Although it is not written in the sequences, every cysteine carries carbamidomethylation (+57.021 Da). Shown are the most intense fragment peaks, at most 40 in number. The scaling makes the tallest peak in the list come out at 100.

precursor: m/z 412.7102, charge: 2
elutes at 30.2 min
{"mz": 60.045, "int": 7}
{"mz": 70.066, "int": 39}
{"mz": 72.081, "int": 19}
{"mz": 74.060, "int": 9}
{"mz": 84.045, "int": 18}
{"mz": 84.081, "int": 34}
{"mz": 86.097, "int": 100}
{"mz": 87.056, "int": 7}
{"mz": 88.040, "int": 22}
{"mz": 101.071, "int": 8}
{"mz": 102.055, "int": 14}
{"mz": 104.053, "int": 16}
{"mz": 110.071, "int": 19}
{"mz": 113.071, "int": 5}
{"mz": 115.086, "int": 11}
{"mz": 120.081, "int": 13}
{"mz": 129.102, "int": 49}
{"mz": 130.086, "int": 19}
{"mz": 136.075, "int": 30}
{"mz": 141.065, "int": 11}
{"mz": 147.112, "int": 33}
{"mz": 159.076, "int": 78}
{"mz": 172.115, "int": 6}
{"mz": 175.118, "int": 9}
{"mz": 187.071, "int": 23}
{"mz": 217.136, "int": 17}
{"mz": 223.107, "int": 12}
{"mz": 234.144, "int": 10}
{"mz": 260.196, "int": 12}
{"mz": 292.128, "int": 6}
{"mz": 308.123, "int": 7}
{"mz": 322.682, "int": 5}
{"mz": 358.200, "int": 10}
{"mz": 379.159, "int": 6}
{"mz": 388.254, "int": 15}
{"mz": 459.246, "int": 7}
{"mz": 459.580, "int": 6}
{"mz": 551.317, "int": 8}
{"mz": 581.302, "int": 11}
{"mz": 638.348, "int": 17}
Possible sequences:
- DASYGALK	99%
Mods: none; Elemental formula: C36H57N9O13; Mass error: -2.1 ppm; Bond coverage: 5 of 7; Measured neutral mass: 823.406 Da; Residues whose order the peaks leave open: D1-A2, G5-A6
Ion assignments: 147.112 (y1) | 260.196 (y2) | 388.254 (y4) | 551.317 (y5) | 638.348 (y6) | 187.071 (b2) | 129.102 (y1-H2O) | 130.086 (y1-NH3) | 88.040 (a1) | 159.076 (a2) | 292.128 (int. YGA) | 308.123 (int. SYG) | 379.159 (int. ASYG) | 60.045 (immonium S) | 84.081 (immonium K-NH3) | 86.097 (immonium L/I) | 136.075 (immonium Y)

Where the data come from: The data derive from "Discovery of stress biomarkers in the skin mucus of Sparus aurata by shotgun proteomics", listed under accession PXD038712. In terms of species, the sample is from Sparus aurata. Sample conditions: material: skin mucus; treatment: hypoxia. The digestion used trypsin. Note that the instrument was Q Exactive.